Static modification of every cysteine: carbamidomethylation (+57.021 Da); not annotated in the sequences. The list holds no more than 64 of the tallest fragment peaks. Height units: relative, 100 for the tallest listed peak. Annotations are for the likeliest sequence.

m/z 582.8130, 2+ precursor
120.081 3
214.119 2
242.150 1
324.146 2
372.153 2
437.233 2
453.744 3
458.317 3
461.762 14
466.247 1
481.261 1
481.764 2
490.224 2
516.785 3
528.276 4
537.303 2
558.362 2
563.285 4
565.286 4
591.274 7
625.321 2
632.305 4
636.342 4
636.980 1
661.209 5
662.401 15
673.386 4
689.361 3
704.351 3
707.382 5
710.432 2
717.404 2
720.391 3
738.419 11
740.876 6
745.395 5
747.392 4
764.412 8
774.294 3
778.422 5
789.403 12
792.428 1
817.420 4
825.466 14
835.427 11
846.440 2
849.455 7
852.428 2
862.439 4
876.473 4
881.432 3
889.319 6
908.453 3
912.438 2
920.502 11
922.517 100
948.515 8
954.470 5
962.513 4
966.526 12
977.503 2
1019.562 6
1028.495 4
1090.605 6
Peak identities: 120.081 [immonium F]; 461.762 [y8 2+]; 662.401 [y6]; 825.466 [y7]; 922.517 [y8]
Plausible peptides:
- GGQPYGFGILR - 90%
PTMs: none
Theoretical neutral mass: 1163.6087 Da
Precursor mass error: +2.3 ppm
Cleavages seen: 3 of 10
From protein: Putative transmembrane protein (BN1205_044930, B9QFF3)
Organism: Toxoplasma gondii
Observed mass: 1163.611 Da

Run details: The study covers Homo sapiens and Toxoplasma gondii RH. Recorded for this sample: strain: RH AP2XII-1 mAID / AP2XI-2 mAID; material: infected human foreskin fibroblast cells; genotype: AP2XII-1 and AP2XI-2 conditional double knockdown (auxin-inducible degron); treatment: indole-3-acetic acid (AP2 depletion); time: 48 h; medium: DMEM with 10% fetal bovine serum. The peptides come from proteins digested with trypsin. For these measurements the instrument was Q Exactive HF.